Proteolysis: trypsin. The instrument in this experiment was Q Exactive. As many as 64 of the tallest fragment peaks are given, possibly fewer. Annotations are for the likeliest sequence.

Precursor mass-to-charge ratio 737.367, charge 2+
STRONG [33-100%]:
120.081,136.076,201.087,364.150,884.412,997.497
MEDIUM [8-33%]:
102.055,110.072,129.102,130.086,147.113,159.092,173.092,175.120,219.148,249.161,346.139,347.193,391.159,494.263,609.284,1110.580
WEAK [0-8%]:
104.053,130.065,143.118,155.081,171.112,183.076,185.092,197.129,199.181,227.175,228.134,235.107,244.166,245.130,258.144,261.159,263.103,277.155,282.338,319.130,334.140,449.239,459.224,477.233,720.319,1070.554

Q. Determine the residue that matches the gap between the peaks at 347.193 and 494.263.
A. The residue mass of phenylalanine (F) is 147.068, which matches the gap of 147.070.

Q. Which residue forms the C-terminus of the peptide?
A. Lysine [K].

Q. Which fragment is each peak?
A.
- 147.113: y1 +K
- 347.193: y3 +AE
- 494.263: y4 +F
- 609.284: y5 +D
- 884.412: y7 +FQ
- 997.497: y8 +I
- 1110.580: y9 +L
- 201.087: b2 +EA
- 364.150: b3 +Y
- 477.233: b4 +L
- 129.102: y1-H2O
- 130.086: y1-NH3
- 258.144: y2-H2O
- 720.319: y6-NH3
- 183.076: b2-H2O
- 346.139: b3-H2O
- 459.224: b4-H2O
- 102.055: a1
- 173.092: a2
- 449.239: a4
- 199.181: int. LI-CO
- 227.175: int. LI
- 235.107: int. AY
- 249.161: int. YL-CO
- 261.159: int. IF
- 263.103: int. DF
- 277.155: int. YL
- 334.140: int. DFA
- 391.159: int. FQD
- 120.081: imm(F)
- 136.076: imm(Y)

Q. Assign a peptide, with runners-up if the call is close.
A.
* EAYLIFQDFAEK (prob. 99%)